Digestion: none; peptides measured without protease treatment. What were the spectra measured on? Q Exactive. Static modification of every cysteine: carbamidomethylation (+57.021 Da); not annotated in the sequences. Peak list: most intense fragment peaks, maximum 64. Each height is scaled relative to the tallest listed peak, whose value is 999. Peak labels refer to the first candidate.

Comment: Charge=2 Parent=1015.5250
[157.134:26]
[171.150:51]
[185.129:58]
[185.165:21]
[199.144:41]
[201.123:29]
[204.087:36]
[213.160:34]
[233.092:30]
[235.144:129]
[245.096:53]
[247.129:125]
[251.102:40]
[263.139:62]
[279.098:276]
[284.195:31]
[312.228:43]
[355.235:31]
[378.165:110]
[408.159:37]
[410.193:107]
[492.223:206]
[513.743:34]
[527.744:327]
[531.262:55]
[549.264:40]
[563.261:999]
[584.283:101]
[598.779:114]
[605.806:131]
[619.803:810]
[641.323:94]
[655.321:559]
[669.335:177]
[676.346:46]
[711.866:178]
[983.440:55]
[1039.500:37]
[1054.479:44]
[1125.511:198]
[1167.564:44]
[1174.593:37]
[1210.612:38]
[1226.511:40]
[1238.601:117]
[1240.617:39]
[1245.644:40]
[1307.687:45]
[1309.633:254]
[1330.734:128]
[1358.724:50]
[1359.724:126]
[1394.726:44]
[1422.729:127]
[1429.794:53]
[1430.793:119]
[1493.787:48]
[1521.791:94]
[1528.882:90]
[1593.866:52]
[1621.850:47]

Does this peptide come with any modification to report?
The answer is yes: oxidation on M4.

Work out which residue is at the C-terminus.
Leucine or isoleucine, i.e. L/I.

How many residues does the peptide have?
Its length is 18 residues.

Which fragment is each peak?
157.134	a2
185.129	b2
247.129	y2
284.195	internal-AIV
312.228	internal-IVV
355.235	internal-AAIV
378.165	internal-VYD
408.159	internal-PM[Oxidation]Y
410.193	y3
584.283	b10++
619.803	b11++
655.321	b12++
711.866	b13++
1039.500	b9
1167.564	b10
1210.612	a11
1238.601	b11
1245.644	b12-CH4SO
1309.633	b12
1358.724	b13-CH4SO
1394.726	a13
1422.729	b13
1493.787	a14
1521.791	b14

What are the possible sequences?
LAPM[Oxidation]YYRGAQAAIVVYDI [0.99]

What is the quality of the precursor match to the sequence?
Computed m/z 1015.5244, giving +0.6 ppm error.